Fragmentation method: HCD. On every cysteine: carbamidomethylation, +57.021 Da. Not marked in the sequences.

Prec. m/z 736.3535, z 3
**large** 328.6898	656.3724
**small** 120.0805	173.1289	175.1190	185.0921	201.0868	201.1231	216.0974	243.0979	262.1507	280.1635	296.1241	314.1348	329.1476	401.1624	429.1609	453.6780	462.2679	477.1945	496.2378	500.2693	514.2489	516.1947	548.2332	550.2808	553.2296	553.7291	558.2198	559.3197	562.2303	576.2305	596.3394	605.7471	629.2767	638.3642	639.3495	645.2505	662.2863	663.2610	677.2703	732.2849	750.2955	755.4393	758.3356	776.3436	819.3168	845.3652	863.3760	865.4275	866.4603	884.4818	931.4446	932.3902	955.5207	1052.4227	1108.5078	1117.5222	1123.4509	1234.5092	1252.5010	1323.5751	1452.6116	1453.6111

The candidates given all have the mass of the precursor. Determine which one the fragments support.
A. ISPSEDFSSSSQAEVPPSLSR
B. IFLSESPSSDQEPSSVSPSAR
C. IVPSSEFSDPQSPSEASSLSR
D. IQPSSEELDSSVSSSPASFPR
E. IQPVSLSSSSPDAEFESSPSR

A
Matching the b and y ions to the spectrum gives 17 for A, 1 for B, 3 for C, 1 for D and 2 for E.

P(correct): 99%
Annotation:
F immonium: 120.0805
a2: 173.1289
y1: 175.1190
int(SP): 185.0921
int(AE): 201.0868
b2: 201.1231
int(SQ): 216.0974
y2: 262.1507
y5++: 280.1635
int(PSE-H2O): 296.1241
int(PSE): 314.1348
y6++: 328.6898
int(QAE): 329.1476
int(PSED): 429.1609
y4: 462.2679
b5-H2O: 496.2378
b5: 514.2489
y5: 559.3197
int(PSEDF): 576.2305
b6: 629.2767
y6-H2O: 638.3642
y6-NH3: 639.3495
y6: 656.3724
int(PSEDFS): 663.2610
y7: 755.4393
b7-H2O: 758.3356
b7: 776.3436
b8-H2O: 845.3652
b8: 863.3760
y8: 884.4818
b9-H2O: 932.3902
y9: 955.5207
b13: 1323.5751
b14: 1452.6116
b14 13C: 1453.6111